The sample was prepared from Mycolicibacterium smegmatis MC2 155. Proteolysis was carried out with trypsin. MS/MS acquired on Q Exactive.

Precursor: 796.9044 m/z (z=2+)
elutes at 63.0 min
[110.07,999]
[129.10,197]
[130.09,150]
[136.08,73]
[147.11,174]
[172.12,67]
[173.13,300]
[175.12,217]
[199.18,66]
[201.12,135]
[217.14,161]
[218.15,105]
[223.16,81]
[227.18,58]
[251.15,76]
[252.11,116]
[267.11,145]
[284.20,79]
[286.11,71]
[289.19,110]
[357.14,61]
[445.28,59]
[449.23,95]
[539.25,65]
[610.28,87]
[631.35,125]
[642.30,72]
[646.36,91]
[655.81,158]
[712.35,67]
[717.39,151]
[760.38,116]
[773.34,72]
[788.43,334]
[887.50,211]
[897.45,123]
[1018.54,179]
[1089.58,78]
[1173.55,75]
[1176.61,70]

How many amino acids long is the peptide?
Peptide length = 16 residues.

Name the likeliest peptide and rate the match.
SITDSAMVAAATLADR (99%)

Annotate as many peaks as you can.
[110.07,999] none
[129.10,197] none
[130.09,150] none
[136.08,73] none
[147.11,174] none
[172.12,67] none
[173.13,300] a2
[175.12,217] y1
[199.18,66] none
[201.12,135] b2
[217.14,161] none
[218.15,105] none
[223.16,81] none
[227.18,58] none
[251.15,76] none
[252.11,116] none
[267.11,145] none
[284.20,79] none
[286.11,71] none
[289.19,110] none
[357.14,61] none
[445.28,59] none
[449.23,95] none
[539.25,65] none
[610.28,87] none
[631.35,125] none
[642.30,72] none
[646.36,91] y6
[655.81,158] none
[712.35,67] none
[717.39,151] y7
[760.38,116] none
[773.34,72] none
[788.43,334] y8
[887.50,211] y9
[897.45,123] none
[1018.54,179] y10
[1089.58,78] y11
[1173.55,75] none
[1176.61,70] y12

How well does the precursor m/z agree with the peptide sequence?
Theory gives m/z 796.9011; the error is then +4.2 ppm.

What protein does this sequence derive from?
ATP-dependent Clp protease ATP-binding subunit ClpC1 (clpC1, A0R574), residues 373 to 388.